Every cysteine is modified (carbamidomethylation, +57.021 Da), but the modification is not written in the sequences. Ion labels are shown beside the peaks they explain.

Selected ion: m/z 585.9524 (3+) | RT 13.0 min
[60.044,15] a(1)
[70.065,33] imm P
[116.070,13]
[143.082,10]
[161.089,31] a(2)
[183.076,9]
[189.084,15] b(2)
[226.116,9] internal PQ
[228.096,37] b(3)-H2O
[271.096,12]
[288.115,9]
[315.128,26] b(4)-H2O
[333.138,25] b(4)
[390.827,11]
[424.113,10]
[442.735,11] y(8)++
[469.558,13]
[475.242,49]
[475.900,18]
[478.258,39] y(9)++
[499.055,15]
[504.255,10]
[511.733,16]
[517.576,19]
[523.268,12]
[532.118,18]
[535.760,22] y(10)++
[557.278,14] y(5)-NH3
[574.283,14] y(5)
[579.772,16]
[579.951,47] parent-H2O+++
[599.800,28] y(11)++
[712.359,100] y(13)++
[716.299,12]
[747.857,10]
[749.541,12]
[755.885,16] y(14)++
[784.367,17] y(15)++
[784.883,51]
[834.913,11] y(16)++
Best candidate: STGSPQQDAPGRPSSQR 99%
Formula: C69H114N26O28
Explained intensity: 60%
Bonds covered: 9 of 16
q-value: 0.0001
Neutral mass: 1754.835 Da
Stretches of unproven order: P5-Q6, P10-R12, P13-R17

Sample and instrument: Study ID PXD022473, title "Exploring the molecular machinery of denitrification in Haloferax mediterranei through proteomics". The sample comes from Haloferax mediterranei ATCC 33500. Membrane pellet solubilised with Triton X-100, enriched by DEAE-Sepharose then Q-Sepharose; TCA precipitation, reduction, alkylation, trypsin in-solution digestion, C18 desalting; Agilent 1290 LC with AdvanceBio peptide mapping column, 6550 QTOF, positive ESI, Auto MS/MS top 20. Conditions of this sample: strain: R-4 (ATCC 33500); material: membrane fraction (detergent micelles); genotype: wild type; treatment: anaerobic with 50 mM nitrate (denitrifying); time: 6 days anaerobic incubation; medium: 20% salt water with 0.5% yeast extract; extract: Triton X-100 solubilised membrane proteins; method: reversed-phase peptide LC, positive ESI QTOF, Auto MS/MS. Proteins were digested with trypsin. The data were collected using CID fragmentation.